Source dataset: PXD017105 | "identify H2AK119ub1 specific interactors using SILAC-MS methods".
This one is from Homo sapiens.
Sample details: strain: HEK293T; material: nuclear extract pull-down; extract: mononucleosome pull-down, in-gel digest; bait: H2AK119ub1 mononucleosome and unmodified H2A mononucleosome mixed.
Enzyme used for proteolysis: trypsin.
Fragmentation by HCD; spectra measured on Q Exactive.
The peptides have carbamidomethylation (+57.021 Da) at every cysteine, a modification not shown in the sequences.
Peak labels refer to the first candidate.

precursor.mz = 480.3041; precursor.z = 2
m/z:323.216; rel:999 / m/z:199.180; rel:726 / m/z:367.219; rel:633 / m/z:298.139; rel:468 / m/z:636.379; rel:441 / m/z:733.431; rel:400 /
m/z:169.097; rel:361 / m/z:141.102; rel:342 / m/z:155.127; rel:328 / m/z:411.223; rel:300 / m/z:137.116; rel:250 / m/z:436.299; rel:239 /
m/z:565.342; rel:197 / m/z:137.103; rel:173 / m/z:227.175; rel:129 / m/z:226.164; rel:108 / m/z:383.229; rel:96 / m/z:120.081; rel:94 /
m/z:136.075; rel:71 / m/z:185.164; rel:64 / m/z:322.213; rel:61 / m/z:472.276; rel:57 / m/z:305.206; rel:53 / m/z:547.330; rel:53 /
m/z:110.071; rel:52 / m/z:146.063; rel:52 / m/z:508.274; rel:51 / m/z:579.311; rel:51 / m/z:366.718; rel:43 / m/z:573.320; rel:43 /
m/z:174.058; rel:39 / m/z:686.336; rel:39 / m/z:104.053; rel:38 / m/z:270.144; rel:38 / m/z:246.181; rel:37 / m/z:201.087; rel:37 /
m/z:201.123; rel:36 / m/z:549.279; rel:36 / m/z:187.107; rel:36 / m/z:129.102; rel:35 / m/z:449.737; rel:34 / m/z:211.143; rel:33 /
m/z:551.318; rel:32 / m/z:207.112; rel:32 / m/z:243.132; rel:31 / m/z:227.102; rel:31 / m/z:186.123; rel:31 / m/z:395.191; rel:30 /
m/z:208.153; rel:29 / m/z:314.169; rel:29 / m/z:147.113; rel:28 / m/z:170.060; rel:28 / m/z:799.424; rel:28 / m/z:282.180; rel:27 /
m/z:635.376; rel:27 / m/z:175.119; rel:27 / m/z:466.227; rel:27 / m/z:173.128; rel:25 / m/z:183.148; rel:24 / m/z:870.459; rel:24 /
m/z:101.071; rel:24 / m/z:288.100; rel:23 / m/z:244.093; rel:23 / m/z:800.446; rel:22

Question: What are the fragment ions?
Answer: 155.127 (y1 +K[Label:13C(6)15N(2)]), 226.164 (y2 +A), 323.216 (y3 +P), 436.299 (y4 +L), 565.342 (y5 +E), 636.379 (y6 +A), 733.431 (y7 +P), 367.219 (y7²⁺), 227.175 (b2 +LL), 137.116 (y1-H2O), 208.153 (y2-H2O), 305.206 (y3-H2O), 547.330 (y5-H2O), 199.180 (a2), 141.102 (internal PA-CO), 169.097 (internal PA), 183.148 (internal LP-CO), 201.087 (internal AE), 211.143 (internal LP), 243.132 (internal EL), 282.180 (internal LPA), 298.139 (internal PAE), 314.169 (internal AEL), 411.223 (internal LPAE), 508.274 (internal PAELP), 579.311 (internal PAELPA)

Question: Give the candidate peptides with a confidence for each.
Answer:
* LLPAELPAK[Label:13C(6)15N(2)] (very high)

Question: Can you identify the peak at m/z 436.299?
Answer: That peak, m/z 436.299, is y4: the last 4 residues (LPAK), charge 1+.

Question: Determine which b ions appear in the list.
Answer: b2.

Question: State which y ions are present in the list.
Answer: y1, y2, y3, y4, y5, y6 and y7.